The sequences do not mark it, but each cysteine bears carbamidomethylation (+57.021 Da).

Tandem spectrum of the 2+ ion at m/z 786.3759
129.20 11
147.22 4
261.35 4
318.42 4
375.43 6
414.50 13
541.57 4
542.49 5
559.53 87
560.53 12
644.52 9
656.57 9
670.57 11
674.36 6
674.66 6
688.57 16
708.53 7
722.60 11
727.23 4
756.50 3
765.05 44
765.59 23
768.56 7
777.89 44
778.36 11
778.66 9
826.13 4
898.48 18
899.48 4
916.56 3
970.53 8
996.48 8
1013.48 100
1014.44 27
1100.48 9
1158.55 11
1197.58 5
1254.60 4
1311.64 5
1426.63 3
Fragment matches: 1013.48: b9 | 559.53: y6 | 1014.44: b9 isotope | 765.59: b7-H2O | 898.48: b8 | 414.50: b3 | 560.53: y6 isotope | 1158.55: y12 | 129.20: a1 or y1-H2O | 656.57: y7-H2O or b13^2 | 996.48: b9-NH3 | 708.53: y14^2 | 674.66: y7 | 375.43: y4 | 542.49: y6-NH3 | 1197.58: b11 | 1311.64: b13 | 147.22: y1 | 261.35: y2 | 899.48: b8 isotope | 541.57: y6-H2O | 1254.60: b12 | 318.42: y3
Best match: [+43.0058]-ITRPGNTDDPSGGNK
Match confidence: 75%
Lower-ranked matches: something else 25%

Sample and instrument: Source species: Homo sapiens. The digestion used trypsin. These are HCD spectra acquired on Orbitrap Fusion Lumos. Fragment m/z values are accurate only to about 0.5.